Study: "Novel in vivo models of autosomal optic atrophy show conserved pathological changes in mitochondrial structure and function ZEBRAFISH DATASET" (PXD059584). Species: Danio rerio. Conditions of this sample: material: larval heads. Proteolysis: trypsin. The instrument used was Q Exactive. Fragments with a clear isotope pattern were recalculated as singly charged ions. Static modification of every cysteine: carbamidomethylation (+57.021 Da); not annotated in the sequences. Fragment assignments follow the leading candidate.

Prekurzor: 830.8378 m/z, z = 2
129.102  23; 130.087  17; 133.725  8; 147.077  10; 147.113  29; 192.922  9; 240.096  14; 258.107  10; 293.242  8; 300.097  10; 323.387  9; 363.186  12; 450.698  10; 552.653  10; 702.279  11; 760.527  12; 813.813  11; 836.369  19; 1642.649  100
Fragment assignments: y1-H2O = 129.102, y1-NH3 = 130.087, y1 = 147.113, b2-H2O = 240.096, b2 = 258.107, y3 = 363.186, y13^2+ = 702.279, y8 = 836.369
Top hit: EQNSNHDGADETSEK
Match confidence: highly likely, 90%
Chemical formula: C63H97N21O32
Monoisotopic mass: 1659.6609 Da
Precursor mass error: +0.1 ppm
Share of listed intensity explained: 40%
Backbone bonds with an ion: 4 of 14
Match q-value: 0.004
Organism: Danio rerio
Stretches of unproven order: E1-Q2, N3-D7, G8-T12, S13-E14